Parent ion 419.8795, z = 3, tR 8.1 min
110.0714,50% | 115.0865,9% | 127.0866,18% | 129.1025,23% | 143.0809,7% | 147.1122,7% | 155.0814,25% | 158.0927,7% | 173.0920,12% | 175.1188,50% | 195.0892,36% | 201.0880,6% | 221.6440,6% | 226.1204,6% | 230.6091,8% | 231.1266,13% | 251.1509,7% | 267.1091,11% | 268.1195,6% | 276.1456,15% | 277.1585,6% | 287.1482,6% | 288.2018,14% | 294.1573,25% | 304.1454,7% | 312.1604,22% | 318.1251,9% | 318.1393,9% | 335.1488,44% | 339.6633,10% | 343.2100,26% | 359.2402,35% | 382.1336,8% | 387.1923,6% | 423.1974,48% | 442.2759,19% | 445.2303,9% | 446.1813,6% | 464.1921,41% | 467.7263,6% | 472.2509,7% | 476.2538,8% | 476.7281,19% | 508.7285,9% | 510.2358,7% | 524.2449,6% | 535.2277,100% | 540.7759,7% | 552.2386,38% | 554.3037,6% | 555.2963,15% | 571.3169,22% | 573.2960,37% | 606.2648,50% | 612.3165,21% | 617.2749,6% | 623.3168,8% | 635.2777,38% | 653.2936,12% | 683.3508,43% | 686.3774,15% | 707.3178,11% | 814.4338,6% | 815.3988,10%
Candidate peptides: {"LKHEN(+0.98)EM(+15.99)ALR": "95%"}
Modifications: deamidation on N5 and oxidation on M7
Calculated monoisotopic mass: 1256.6183 Da
Matched intensity: 22%
Bond coverage: 5 of 9
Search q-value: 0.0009
Source protein: KRT15 protein (KRT15, Q17QL7)
Location: 191-200
Precursor neutral mass: 1256.617 Da
Order taken from the database: L1-K2, H3-N5, E6-M7
Fragment matches: H immonium = 110.0714, y1-NH3+ = 158.0927, y1+ = 175.1188, y2+ = 288.2018, b5++ = 312.1604, y3+ = 359.2402, y4-CH4SO+ = 442.2759, y8-CH4SO++ = 476.7281, y8++ = 508.7285, y5-CH4SO+ = 571.3169, b5+ = 623.3168

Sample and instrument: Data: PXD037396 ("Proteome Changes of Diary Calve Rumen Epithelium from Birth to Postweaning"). Sample species: Bos taurus. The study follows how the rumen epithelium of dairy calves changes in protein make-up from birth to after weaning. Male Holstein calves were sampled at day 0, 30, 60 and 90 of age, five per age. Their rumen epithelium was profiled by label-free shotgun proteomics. The sample: strain: Holstein; material: rumen epithelium. Digestion was done with trypsin. Precursors were fragmented using HCD; instrument: Q Exactive HF.